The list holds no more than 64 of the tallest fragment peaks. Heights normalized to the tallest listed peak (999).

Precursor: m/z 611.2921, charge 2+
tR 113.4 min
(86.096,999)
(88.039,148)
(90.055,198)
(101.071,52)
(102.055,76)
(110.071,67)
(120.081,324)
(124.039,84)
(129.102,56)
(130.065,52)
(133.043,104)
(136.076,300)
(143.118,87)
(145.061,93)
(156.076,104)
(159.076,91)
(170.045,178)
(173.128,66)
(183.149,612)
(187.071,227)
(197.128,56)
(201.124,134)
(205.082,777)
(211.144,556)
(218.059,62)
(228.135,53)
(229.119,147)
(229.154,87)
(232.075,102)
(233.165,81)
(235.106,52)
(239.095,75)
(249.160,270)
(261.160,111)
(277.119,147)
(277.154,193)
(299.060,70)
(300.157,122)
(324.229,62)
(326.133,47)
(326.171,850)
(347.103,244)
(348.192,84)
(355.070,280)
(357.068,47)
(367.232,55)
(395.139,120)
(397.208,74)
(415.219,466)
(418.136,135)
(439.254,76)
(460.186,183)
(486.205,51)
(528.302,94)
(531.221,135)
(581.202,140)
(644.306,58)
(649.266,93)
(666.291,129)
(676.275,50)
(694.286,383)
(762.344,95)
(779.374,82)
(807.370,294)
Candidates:
* IYAC(cam)GELPLDA (prob. 99%)
Mods: carbamidomethylation on C4 | Share of listed intensity explained: 59% | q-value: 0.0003 | Measured neutral mass: 1220.570 Da | Order not shown by the fragments: I1-Y2, C4-E6, P8-L9
Peak labels: 86.096 is imm. L/I; 326.171 is PLD internal; 205.082 is y2+; 415.219 is y4+; 694.286 is b6+; 136.076 is imm. Y; 807.370 is b7+; 249.160 is a2+; 347.103 is C(cam)GE internal; 187.071 is y2-H2O+; 90.055 is y1+; 277.154 is b2+; 460.186 is C(cam)GEL internal; 88.039 is imm. D; 418.136 is AC(cam)GE internal; 666.291 is a6+; 300.157 is y3-H2O+; 395.139 is YAC(cam) internal; 133.043 is imm. C(cam); 528.302 is y5+; 348.192 is b3+; 779.374 is a7+; 439.254 is LPLD internal; 102.055 is imm. E; 397.208 is y4-H2O+; 324.229 is LPL internal; 676.275 is b6-H2O+

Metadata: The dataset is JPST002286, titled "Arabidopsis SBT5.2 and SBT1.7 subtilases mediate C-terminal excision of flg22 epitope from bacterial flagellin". Experimental condition: organism: Arabidopsis thaliana; strain: Columbia; material: leaf apoplastic fluid; genotype: wild type; extract: Lys-C/trypsin digest. The protease used was trypsin. Precursors were fragmented using HCD; instrument: Q Exactive.